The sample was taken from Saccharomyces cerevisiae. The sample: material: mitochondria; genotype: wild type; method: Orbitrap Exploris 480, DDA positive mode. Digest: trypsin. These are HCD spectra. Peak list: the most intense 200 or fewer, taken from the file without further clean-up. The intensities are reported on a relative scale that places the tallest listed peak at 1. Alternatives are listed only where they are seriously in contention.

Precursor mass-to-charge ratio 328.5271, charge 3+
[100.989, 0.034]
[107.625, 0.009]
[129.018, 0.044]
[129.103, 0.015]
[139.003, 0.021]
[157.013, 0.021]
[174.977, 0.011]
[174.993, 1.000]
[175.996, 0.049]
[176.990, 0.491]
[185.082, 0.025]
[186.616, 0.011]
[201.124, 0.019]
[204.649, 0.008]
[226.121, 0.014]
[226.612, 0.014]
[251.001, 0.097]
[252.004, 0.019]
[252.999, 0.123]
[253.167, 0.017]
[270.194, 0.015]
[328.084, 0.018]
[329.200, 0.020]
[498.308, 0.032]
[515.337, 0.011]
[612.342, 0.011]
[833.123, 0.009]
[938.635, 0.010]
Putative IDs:
1. LRLDNPQK, 90%
PTMs: none; Elemental formula: C42H74N14O13; Precursor error: +3.5 ppm; Matched intensity: 5%; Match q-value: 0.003; Protein: Large ribosomal subunit protein mL58 (MRPL20, P22354); Location: 125-132; Order not fixed by the main ion series: L1-R2, L3-D4, P6-K8
Assigned peaks: y1-H2O = 129.103, y3(2+) = 186.616, b2-NH3 = 253.167, b2 = 270.194, b4 = 498.308, b5 = 612.342